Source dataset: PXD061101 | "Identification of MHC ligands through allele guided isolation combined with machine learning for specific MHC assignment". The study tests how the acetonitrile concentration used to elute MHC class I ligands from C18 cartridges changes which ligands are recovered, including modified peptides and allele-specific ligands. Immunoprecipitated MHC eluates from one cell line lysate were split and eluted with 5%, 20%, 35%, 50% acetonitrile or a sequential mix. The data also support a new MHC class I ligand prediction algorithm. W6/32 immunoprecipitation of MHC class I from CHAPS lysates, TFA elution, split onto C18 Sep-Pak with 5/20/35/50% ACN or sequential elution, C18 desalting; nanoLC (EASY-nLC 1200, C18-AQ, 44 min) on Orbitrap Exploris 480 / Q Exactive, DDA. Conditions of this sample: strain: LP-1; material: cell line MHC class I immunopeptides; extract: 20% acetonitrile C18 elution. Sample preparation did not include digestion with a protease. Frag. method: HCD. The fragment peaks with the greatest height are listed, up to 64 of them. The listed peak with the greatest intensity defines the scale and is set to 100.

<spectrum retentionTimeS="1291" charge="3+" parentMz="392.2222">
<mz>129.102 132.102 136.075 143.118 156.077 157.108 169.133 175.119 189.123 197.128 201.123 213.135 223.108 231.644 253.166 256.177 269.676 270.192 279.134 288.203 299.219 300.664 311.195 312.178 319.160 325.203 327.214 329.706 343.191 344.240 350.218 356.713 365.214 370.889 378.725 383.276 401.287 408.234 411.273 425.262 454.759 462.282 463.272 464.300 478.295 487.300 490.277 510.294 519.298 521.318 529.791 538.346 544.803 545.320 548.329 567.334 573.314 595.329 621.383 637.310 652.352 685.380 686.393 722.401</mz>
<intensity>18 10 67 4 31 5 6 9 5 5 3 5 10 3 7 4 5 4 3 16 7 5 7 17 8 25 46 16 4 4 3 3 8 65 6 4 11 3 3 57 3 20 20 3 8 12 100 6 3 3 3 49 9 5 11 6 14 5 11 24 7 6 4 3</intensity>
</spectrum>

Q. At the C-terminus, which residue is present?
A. H (histidine).

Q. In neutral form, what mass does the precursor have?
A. It is 1173.645 Da, since (m/z − 1.00728) × 3 gives that value.

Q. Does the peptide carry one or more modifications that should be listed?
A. Yes, the peptide bears oxidation on M5.

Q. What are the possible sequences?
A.
* RVAYM(ox)ILRH - 0.99

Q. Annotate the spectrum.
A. immonium Y (136.08); y1+ (156.08); y3++ (213.14); b2+ (256.18); y4++ (269.68); int. LR (270.19); a3+ (299.22); y5-CH4SO++ (311.20); y2+ (312.18); b5++ (319.16); b3+ (327.21); y5++ (343.19); p-CH4SO+++ (370.89); int. ILR (383.28); y3-NH3+ (408.23); y3+ (425.26); a4+ (462.28); b4+ (490.28); b8++ (510.29); y4-NH3+ (521.32); y4+ (538.35); b5-CH4SO+ (573.31); y5-CH4SO+ (621.38); b5+ (637.31); y5+ (685.38); b6-CH4SO+ (686.39)

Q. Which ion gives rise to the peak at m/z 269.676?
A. That's y4++ at m/z 269.676, in other words the last 4 residues (ILRH), charge 2+.

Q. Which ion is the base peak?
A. m/z 490.277 represents b4+, namely the first 4 residues (RVAY), charge 1+.

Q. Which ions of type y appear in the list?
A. y1, y2, y3, y4 and y5.

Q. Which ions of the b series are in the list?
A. b2, b3, b4, b5 and b8.